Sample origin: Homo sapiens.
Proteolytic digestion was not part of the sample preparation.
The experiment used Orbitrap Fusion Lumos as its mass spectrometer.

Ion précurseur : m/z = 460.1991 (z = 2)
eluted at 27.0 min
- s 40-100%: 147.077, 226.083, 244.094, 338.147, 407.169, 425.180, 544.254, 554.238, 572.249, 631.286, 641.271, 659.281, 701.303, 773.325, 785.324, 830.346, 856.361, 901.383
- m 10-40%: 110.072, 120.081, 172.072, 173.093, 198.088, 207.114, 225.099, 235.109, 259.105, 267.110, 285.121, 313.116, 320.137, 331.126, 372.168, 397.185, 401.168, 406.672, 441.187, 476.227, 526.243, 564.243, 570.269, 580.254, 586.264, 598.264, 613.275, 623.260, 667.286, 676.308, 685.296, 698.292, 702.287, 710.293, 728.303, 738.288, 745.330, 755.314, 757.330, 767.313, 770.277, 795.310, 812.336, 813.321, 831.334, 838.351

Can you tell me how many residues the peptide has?
Peptide length = 9 residues.

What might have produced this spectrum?
AEHSFSNGA - 99%

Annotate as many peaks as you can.
y2 +GA = 147.08; b3 +AEH = 338.15; b4 +S = 425.18; b5 +F = 572.25; b6 +S = 659.28; b7 +N = 773.33; b8 +G = 830.35; y3-NH3 = 244.09; y4-NH3 = 331.13; y6-H2O = 564.24; y7-H2O = 701.30; y7-NH3 = 702.29; y8-NH3 = 831.33; b3-H2O = 320.14; b4-H2O = 407.17; b5-H2O = 554.24; b6-H2O = 641.27; b7-H2O = 755.31; b8-H2O = 812.34; b8-NH3 = 813.32; b8-H2O(2+) = 406.67; a2 = 173.09; a4 = 397.19; a5 = 544.25; a6 = 631.29; a7 = 745.33; int NG = 172.07; int SF-CO = 207.11; int HS = 225.10; int SF = 235.11; int SNG = 259.11; int EH = 267.11; int HSF = 372.17; immonium H = 110.07; immonium F = 120.08

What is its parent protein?
Chromodomain-helicase-DNA-binding protein 6 (CHD6, Q8TD26), residues 2146 to 2154.